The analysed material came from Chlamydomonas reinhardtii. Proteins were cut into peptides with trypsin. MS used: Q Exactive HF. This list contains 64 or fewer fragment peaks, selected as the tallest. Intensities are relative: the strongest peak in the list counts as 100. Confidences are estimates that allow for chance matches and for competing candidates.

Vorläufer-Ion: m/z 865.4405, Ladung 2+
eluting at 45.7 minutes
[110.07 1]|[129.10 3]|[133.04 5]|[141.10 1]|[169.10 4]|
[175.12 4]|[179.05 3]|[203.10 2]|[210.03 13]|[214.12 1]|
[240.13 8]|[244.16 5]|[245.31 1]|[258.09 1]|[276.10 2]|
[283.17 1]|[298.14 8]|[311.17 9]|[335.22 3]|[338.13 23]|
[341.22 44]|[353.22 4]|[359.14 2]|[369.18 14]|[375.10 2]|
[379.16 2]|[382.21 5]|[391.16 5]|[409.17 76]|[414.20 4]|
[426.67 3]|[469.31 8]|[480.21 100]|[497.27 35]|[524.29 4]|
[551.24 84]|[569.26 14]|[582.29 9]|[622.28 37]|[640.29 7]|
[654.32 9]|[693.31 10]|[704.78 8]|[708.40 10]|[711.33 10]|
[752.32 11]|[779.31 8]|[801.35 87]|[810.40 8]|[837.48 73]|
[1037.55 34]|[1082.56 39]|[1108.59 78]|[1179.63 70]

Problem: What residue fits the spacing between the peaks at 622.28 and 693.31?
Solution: Gap: 71.03 | Match: alanine (A) | Residue mass: 71.04

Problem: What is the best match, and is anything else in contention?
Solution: [Gln->pyro-Glu]-QEPAAAAAAEPEAAKPPK (0.99)

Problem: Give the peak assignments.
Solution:
y1-H2O: 129.10
internal PA-CO: 141.10
internal PA: 169.10
internal AAA: 214.12
internal PAA: 240.13
y2: 244.16
internal EPA: 298.14
internal PAAA: 311.17
b3: 338.13
y3: 341.22
internal EPAA: 369.18
internal PAAAA: 382.21
b4-H2O: 391.16
b4: 409.17
y4: 469.31
b5: 480.21
internal PEAAK: 497.27
b6: 551.24
b7: 622.28
b8: 693.31
y8: 837.48
y10: 1037.55
y11: 1108.59
y12: 1179.63